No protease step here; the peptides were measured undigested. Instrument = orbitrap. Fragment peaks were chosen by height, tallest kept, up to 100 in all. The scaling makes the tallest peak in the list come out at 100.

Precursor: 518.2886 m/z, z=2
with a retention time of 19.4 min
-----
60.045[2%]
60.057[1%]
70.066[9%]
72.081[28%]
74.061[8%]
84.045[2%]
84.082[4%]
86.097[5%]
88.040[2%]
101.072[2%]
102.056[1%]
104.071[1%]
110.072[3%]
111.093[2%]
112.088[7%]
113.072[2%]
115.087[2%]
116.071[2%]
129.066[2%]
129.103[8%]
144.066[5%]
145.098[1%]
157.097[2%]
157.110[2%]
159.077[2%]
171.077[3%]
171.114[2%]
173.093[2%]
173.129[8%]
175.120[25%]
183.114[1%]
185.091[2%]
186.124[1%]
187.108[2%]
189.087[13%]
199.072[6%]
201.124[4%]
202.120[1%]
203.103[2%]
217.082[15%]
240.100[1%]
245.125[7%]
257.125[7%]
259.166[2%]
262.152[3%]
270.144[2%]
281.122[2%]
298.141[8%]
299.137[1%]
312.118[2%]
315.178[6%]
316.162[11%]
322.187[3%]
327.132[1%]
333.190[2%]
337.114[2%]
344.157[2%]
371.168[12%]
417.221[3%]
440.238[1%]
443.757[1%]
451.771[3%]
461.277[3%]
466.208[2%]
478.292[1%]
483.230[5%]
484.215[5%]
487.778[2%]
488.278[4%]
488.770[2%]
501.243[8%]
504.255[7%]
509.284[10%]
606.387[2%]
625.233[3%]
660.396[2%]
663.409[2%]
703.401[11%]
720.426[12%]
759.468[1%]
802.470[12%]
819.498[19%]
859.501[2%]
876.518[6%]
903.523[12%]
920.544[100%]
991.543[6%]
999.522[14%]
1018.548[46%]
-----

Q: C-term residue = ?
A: Residue: arginine (R).

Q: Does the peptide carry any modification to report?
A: None to report.

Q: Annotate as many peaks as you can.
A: 175.12 [y1]; 322.19 [y2]; 478.29 [y3]; 606.39 [y4]; 663.41 [y5]; 720.43 [y6]; 819.50 [y7]; 920.54 [y8]; 217.08 [b2]; 157.11 [y1-H2O]; 703.40 [y6-NH3]; 802.47 [y7-NH3]; 903.52 [y8-NH3]; 451.77 [y8-H2O++]; 199.07 [b2-H2O]; 298.14 [b3-H2O]; 88.04 [a1]; 189.09 [a2]; 509.28 [parent-H2O++]; 129.10 [internal VG-CO]; 157.10 [internal VG]; 173.13 [internal TV-CO]; 183.11 [internal TV-H2O]; 186.12 [internal GK]; 201.12 [internal TV]; 72.08 [imm. V]; 74.06 [imm. T]; 84.08 [imm. K-NH3]; 112.09 [imm. R-NH3]

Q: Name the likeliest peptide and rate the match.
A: DTVGGKRFR
Estimated confidence: confident, 99%

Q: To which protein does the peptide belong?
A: LON peptidase N-terminal domain and RING finger protein 1 (LONRF1, Q17RB8), residues 640 to 648.

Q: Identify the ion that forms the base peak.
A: The peak at m/z 920.544 is assigned to y8, which represents the last 8 residues (TVGGKRFR), charge 1+.

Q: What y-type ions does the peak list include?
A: y1, y2, y3, y4, y5, y6, y7 and y8.